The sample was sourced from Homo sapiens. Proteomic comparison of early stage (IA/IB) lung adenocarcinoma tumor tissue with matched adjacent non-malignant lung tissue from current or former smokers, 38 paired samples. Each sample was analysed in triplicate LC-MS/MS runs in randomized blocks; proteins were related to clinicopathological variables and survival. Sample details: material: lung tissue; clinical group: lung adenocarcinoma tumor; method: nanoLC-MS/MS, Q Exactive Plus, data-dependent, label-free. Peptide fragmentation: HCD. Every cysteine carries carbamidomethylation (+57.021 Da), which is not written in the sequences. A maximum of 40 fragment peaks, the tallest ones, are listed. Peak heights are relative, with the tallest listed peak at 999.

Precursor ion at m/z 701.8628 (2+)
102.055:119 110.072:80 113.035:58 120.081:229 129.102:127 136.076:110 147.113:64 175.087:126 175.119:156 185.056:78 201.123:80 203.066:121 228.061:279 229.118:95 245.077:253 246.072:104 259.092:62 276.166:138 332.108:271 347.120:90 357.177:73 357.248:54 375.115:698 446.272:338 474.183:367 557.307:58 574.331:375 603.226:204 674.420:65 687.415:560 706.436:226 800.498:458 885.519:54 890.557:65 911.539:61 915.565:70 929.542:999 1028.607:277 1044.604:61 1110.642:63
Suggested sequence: (+43.01)-SDEVEIIQGLTR 99%
Molecular formula: C58H99N17O23; Monoisotopic mass: 1401.7100 Da; Mass error: +0.8 ppm; Matched intensity: 74%; From protein: Collagen alpha-1(VI) chain (COL6A1, P12109); Protein positions: 94-105; Order taken from the database: S1-D2, G9-L10
Assignments: 175.119 y1+ | 276.166 y2+ | 446.272 y4+ | 574.331 y5+ | 687.415 y6+ | 800.498 y7+ | 929.542 y8+ | 1028.607 y9+ | 246.072 b2+ | 375.115 b3+ | 474.183 b4+ | 603.226 b5+ | 557.307 y5-NH3+ | 911.539 y8-H2O+ | 228.061 b2-H2O+ | 347.120 a3+ | 201.123 internal-EV-CO | 229.118 internal-EV | 245.077 internal-DE | 102.055 Imm-E